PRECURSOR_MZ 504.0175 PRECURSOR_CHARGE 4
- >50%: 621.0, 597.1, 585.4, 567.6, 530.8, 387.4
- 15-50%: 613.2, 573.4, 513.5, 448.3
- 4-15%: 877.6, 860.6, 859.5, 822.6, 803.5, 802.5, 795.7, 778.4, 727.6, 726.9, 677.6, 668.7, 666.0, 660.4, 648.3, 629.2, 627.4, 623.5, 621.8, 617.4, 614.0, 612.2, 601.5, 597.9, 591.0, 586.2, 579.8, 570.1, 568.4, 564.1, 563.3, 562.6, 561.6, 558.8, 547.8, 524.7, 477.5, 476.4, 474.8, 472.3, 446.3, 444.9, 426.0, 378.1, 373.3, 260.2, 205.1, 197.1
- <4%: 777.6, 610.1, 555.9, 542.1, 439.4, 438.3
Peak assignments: 197.1: a2, 260.2: y2, 373.3: y3, 387.4: y6(2+), 438.3: b8(2+), 513.5: y8(2+), 530.8: y13(3+), 573.4: y14(3+), 585.4: b15(3+), 597.1: y15(3+), 613.2: y10(2+), 621.0: b11(2+), 660.4: b6, 677.6: y11(2+), 726.9: y12(2+), 795.7: y13(2+), 859.5: y14(2+), 877.6: b15(2+)
Best hit: [Gln->pyro-Glu]-QLAQHVQSLHDERDLIK 0.99
Calculated mass: 2012.0439 Da
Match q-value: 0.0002
Precursor neutral mass: 2012.041 Da
Order not fixed by the main ion series: Q1-L2, H10-D11, E12-D14, I16-K17

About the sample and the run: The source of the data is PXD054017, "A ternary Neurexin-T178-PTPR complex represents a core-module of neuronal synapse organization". The study covers Mus musculus and Rattus norvegicus. Experimental condition: material: brain membrane fraction; treatment: affinity purification with anti-NRX1A; method: Orbitrap Elite, CID top10. The digestion used trypsin. The peptide ions were fragmented by CID. Fragments were measured at unit resolution, so match them within 0.5 m/z.